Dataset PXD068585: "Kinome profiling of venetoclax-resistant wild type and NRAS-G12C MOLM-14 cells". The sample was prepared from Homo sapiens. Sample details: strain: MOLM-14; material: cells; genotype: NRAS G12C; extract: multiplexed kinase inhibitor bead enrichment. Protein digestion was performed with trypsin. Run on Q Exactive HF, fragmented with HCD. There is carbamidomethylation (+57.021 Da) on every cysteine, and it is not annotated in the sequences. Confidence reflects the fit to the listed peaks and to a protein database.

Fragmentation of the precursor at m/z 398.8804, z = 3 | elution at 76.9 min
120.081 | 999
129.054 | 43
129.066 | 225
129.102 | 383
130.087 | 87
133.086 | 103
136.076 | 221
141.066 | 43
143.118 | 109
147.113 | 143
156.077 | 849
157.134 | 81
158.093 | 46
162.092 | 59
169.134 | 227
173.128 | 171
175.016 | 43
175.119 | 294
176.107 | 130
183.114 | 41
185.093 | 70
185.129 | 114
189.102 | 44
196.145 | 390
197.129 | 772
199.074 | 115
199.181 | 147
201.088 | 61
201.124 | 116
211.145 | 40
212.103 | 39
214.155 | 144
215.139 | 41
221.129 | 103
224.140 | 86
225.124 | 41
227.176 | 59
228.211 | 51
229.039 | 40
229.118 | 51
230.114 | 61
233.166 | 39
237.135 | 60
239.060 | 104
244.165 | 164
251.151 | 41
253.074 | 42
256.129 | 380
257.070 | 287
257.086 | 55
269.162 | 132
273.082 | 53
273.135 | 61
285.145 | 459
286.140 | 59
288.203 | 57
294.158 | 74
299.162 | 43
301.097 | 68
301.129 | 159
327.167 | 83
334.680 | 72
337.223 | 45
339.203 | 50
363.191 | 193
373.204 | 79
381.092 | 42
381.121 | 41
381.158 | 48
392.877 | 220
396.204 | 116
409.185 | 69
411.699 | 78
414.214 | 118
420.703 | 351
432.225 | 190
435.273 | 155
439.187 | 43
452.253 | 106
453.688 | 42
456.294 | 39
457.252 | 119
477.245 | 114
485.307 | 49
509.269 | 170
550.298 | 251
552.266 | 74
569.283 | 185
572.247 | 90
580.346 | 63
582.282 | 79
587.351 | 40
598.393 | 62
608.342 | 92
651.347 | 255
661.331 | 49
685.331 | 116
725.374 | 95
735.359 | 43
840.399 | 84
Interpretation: QILDGVHYLH [99%]
Modified residues: none; Theoretical neutral mass: 1193.6193 Da; Error: +0.1 ppm; Intensity explained: 33%; Cleavages seen: 8 of 9; Cleavage: one end was not made by the enzyme; Residues whose order the peaks leave open: Q1-I2
Peaks accounted for: imm Y at 136.076; y1 at 156.077; a2 at 214.155; b2-H2O at 224.140; b2-NH3 at 225.124; y2-H2O at 251.151; y2 at 269.162; y4++ at 285.145; int(LDG) at 286.140; int(GVH) at 294.158; y5++ at 334.680; b3-H2O at 337.223; y6++ at 363.191; b7-H2O++ at 373.204; p-H2O+++ at 392.877; int(DGVH) at 409.185; y7-H2O++ at 411.699; y3-H2O at 414.214; y7++ at 420.703; y3 at 432.225; b4-H2O at 452.253; y8++ at 477.245; b5-H2O at 509.269; y4 at 569.283; b6-H2O at 608.342; y6 at 725.374; y7 at 840.399